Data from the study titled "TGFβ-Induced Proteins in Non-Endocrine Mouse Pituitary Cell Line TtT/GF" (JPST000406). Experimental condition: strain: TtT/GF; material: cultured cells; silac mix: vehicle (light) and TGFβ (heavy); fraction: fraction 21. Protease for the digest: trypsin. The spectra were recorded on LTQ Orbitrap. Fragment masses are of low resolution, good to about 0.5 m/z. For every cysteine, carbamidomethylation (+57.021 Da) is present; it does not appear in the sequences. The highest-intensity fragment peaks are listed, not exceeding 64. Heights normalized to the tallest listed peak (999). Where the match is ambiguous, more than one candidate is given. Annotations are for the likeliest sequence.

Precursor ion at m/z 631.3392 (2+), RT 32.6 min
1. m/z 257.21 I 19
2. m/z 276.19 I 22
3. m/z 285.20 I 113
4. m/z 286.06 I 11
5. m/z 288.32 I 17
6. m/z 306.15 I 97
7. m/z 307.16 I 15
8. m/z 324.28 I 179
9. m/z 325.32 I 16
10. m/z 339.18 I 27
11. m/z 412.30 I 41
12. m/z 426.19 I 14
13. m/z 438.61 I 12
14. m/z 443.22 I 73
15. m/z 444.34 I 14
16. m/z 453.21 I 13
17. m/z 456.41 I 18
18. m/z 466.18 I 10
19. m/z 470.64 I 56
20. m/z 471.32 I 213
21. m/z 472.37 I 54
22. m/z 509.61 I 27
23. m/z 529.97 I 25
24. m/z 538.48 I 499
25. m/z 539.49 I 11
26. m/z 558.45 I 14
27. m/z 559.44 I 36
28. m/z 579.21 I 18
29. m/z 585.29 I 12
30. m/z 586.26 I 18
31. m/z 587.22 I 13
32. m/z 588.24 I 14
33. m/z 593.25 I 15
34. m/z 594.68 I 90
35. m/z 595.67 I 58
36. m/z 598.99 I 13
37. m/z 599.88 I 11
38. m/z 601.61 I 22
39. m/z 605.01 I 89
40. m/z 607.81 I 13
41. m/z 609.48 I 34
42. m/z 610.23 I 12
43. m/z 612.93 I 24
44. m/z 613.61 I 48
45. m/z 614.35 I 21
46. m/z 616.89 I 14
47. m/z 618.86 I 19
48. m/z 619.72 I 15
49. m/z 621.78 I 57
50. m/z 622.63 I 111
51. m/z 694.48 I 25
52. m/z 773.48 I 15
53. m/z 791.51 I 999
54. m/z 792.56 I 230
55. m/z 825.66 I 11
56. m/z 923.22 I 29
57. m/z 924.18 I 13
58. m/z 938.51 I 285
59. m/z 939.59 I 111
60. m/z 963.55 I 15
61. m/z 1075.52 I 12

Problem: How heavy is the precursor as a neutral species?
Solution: With 1.00728 as the proton mass, (m/z − 1.00728) × 2 = 1260.664 Da.

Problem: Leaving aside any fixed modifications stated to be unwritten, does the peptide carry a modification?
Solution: Modified: yes (a heavy SILAC label on R12).

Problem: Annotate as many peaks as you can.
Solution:
339.18,y3
509.61,y5
694.48,y7
791.51,y8
938.51,y9
538.48,y10^2
324.28,b3
471.32,b4
306.15,b3-H2O
443.22,a4
622.63,p-H2O^2
472.37,b4 iso1
792.56,y8 iso1
939.59,y9 iso1

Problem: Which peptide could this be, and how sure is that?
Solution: SVHFPGQAVGTR[Label:13C(6)] (almost certain)